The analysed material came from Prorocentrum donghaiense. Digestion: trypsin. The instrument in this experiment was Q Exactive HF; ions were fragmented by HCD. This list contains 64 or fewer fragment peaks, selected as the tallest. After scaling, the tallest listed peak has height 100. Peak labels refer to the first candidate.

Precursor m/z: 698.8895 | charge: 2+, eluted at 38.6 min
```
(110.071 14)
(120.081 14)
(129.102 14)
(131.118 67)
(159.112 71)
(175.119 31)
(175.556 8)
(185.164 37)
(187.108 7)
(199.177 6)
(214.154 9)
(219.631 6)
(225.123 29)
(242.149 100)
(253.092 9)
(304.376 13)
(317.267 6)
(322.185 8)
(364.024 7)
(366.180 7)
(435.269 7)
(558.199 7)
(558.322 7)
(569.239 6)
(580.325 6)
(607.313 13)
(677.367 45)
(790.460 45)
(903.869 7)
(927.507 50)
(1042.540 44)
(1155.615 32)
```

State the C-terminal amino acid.
That is arginine (R).

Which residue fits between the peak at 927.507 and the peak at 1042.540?
Observed 115.033, residue mass 115.027, matched to aspartate (D).

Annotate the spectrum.
y1 +R = 175.119 | y3 +FL = 435.269 | y5 +NQ = 677.367 | y6 +I = 790.460 | y7 +H = 927.507 | y8 +D = 1042.540 | y9 +I = 1155.615 | b2 +LQ = 242.149 | b5 +IDH = 607.313 | b2-NH3 = 225.123 | a2 = 214.154 | internal-DH = 253.092 | immonium H = 110.071 | immonium F = 120.081

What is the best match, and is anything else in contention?
1) LQIDHINQFLR	99%

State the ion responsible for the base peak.
The ion b2 accounts for m/z 242.149: the first 2 residues (LQ), charge 1+.

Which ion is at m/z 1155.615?
m/z 1155.615, ion y9, the last 9 residues (IDHINQFLR), charge 1+.